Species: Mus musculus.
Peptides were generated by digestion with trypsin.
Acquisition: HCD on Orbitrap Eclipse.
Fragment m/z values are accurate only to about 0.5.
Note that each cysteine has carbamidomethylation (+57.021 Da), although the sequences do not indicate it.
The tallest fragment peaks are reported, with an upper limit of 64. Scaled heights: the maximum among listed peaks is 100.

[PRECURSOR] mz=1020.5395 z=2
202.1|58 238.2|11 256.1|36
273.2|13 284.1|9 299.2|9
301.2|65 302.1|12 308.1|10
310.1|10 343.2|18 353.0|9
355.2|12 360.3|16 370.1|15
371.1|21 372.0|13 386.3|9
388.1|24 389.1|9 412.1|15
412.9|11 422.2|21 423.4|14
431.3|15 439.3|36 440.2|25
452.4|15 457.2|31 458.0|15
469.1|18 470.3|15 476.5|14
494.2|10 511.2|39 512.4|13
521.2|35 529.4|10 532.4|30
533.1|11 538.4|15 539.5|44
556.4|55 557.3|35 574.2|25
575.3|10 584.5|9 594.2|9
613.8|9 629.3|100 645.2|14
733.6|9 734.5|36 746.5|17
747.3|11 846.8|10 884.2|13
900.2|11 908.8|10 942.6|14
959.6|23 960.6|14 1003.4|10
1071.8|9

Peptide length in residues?
The peptide has 20 residues.

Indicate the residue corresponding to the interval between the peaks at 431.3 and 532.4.
Peak-to-peak difference 101.1; matches threonine (T), residue mass 101.0.

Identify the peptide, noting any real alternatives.
SNVSSVPLPAENVTITAGQR 99%

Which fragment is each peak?
m/z 360.3: y3
m/z 431.3: y4
m/z 532.4: y5
m/z 645.2: y6
m/z 746.5: y7
m/z 959.6: y9
m/z 629.3: y12 2+
m/z 202.1: b2
m/z 301.2: b3
m/z 388.1: b4
m/z 574.2: b6
m/z 343.2: y3-NH3
m/z 942.6: y9-NH3
m/z 284.1: b3-NH3
m/z 370.1: b4-H2O
m/z 371.1: b4-NH3
m/z 457.2: b5-H2O
m/z 556.4: b6-H2O
m/z 273.2: a3
m/z 389.1: b4 iso1
m/z 575.3: b6 iso1
m/z 960.6: y9 iso1

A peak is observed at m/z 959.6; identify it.
That's y9 at m/z 959.6, in other words the last 9 residues (NVTITAGQR), charge 1+.